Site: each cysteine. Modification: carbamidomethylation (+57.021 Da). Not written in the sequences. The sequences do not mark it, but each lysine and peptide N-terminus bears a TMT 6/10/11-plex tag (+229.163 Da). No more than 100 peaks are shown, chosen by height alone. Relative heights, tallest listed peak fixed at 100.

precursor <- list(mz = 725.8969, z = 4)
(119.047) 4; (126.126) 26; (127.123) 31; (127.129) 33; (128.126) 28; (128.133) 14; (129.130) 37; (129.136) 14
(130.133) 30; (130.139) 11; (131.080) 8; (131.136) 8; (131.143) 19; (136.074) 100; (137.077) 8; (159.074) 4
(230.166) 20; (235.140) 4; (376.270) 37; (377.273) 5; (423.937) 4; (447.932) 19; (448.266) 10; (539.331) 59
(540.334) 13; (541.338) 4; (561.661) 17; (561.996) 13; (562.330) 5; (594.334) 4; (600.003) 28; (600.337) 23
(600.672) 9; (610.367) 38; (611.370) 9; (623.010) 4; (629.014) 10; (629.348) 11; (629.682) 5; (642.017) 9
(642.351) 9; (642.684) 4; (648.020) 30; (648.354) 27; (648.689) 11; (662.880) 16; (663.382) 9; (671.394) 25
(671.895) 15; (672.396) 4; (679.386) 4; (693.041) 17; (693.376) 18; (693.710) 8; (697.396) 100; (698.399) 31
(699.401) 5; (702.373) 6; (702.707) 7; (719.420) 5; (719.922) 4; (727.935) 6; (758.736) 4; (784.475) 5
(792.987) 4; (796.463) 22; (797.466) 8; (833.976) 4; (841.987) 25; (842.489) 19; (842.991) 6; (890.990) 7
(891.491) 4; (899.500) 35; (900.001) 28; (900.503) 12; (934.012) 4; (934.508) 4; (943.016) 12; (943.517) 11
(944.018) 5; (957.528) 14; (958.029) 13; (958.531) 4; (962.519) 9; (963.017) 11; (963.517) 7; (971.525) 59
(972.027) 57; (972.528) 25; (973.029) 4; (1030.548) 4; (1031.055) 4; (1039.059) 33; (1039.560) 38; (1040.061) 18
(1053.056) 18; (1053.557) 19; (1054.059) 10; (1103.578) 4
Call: GKGIAGRQDILDDSGYVSAYK
Confidence: 0.99
Modified residues: only the fixed ones; Monoisotopic mass: 2899.6012 Da; Intensity explained: 87%; Backbone bonds with an ion: 12 of 20; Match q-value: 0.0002; Protein match: Tubulin polymerization-promoting protein family member 3 (Tppp3, Q9CRB6); Protein positions: 145-165; Taxon: Mus musculus; Measured neutral mass: 2899.558 Da
Explained peaks:
- 126.126: reporter ion
- 127.123: reporter ion
- 127.129: reporter ion
- 128.126: reporter ion
- 128.133: reporter ion
- 129.130: reporter ion
- 129.136: reporter ion
- 130.133: reporter ion
- 130.139: reporter ion
- 131.080: int SA-CO
- 131.136: reporter ion
- 131.143: reporter ion
- 136.074: immonium Y
- 137.077: immonium Y iso1
- 159.074: int SA
- 230.166: whole tag
- 376.270: y1
- 377.273: y1 iso1
- 447.932: b9(3+)
- 448.266: b9(3+) iso1
- 539.331: y2
- 540.334: y2 iso1
- 541.338: y2 iso2
- 561.661: b12(3+)
- 561.996: b12(3+) iso1
- 562.330: b12(3+) iso2
- 600.003: b13(3+)
- 600.337: b13(3+) iso1
- 600.672: b13(3+) iso2
- 610.367: y3
- 611.370: y3 iso1
- 629.014: b14(3+)
- 629.348: b14(3+) iso1
- 629.682: b14(3+) iso2
- 648.020: b15(3+)
- 648.354: b15(3+) iso1
- 648.689: b15(3+) iso2
- 662.880: b9-NH3(2+)
- 663.382: b9-NH3(2+) iso1
- 671.394: b9(2+)
- 671.895: b9(2+) iso1
- 672.396: b9(2+) iso2
- 679.386: y4-H2O
- 697.396: y4
- 698.399: y4 iso1
- 699.401: y4 iso2
- 702.373: b16(3+)
- 702.707: b16(3+) iso1
- 719.420: b10-NH3(2+)
- 719.922: b10-NH3(2+) iso1
- 727.935: b10(2+)
- 784.475: b11(2+)
- 796.463: y5
- 797.466: y5 iso1
- 841.987: b12(2+)
- 842.489: b12(2+) iso1
- 842.991: b12(2+) iso2
- 890.990: b13-NH3(2+)
- 891.491: b13-NH3(2+) iso1
- 899.500: b13(2+)
- 900.001: b13(2+) iso1
- 900.503: b13(2+) iso2
- 934.012: b14-H2O(2+)
- 934.508: b14-H2O(2+) iso1
- 943.016: b14(2+)
- 943.517: b14(2+) iso1
- 944.018: b14(2+) iso2
- 962.519: b15-H2O(2+)
- 963.017: b15-H2O(2+) iso1
- 963.517: b15-H2O(2+) iso2
- 971.525: b15(2+)
- 972.027: b15(2+) iso1
- 972.528: b15(2+) iso2
- 973.029: b15(2+) iso3
- 1053.056: b16(2+)
- 1053.557: b16(2+) iso1
- 1054.059: b16(2+) iso2
- 1103.578: y8

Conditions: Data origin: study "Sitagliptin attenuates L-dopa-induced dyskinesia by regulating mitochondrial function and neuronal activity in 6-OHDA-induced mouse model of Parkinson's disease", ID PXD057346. The sample is from Mus musculus. Striatal proteins digested on S-Trap with trypsin/LysC, TMT 11-plex labelled, pooled, high-pH reversed-phase fractionated into 24 fractions; nanoLC on C18 with Orbitrap Exploris 240 plus FAIMS Pro (CV -45/-60), HCD MS/MS. Sample conditions: run type: fraction series; material: striatum; mixed conditions: vehicle + L-dopa and sitagliptin + L-dopa; fraction: fraction 07. Proteolytic enzyme: trypsin. The measurements used Orbitrap Exploris 240 as the mass spectrometer and HCD for fragmentation.